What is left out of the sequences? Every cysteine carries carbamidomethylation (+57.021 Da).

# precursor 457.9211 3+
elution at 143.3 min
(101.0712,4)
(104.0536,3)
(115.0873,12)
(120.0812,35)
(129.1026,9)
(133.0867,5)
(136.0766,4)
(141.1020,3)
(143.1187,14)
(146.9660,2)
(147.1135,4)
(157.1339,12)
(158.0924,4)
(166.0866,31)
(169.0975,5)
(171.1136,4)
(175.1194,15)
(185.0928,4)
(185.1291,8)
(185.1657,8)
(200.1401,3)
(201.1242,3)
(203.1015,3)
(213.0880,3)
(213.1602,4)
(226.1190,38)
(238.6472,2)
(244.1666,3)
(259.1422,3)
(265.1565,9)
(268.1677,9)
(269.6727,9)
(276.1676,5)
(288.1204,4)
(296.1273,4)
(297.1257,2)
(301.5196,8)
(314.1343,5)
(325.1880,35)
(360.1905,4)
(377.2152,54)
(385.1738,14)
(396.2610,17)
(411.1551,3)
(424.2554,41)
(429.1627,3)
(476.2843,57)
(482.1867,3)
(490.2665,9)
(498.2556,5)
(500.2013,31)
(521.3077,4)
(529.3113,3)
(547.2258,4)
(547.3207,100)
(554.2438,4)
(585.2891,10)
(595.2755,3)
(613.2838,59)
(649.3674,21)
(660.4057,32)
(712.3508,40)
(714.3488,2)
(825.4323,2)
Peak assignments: 175.12 = y1 +R, 276.17 = y2 +T, 377.22 = y3 +T, 476.28 = y4 +V, 238.65 = y4++, 547.32 = y5 +A, 660.41 = y6 +I, 213.09 = b2 +DP, 429.16 = b4 +SE, 500.20 = b5 +A, 613.28 = b6 +L, 712.35 = b7 +V, 825.43 = b8 +I, 158.09 = y1-NH3, 259.14 = y2-NH3, 360.19 = y3-NH3, 529.31 = y5-H2O, 265.16 = y5-H2O++, 411.16 = b4-H2O, 482.19 = b5-H2O, 595.28 = b6-H2O, 185.09 = a2, 585.29 = a6, 143.12 = int(AV-CO), 157.13 = int(AL-CO), 171.11 = int(AV), 185.13 = int(AL), 185.17 = int(LV-CO), 201.12 = int(VT), 203.10 = int(TT), 213.16 = int(LV), 288.12 = int(SEA), 296.13 = int(PSE-H2O), 314.13 = int(PSE), 385.17 = int(PSEA), 498.26 = int(PSEAL)
Proposed peptide: DPSEALVIAVTTR (confidence 99%)
Modified residues: none | Monoisotopic mass: 1370.7405 Da | Share of listed intensity explained: 62% | Bond coverage: 10 of 12 | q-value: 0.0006 | Source protein: Cytosolic 5'-nucleotidase 1A (LOC770392, A0A8V1A2V6) | Protein positions: 17-29

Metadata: Conditions of this sample: organism: Gallus gallus; fraction: high-pH fraction 7. Protein cleavage by trypsin. Instrument: Q Exactive, HCD.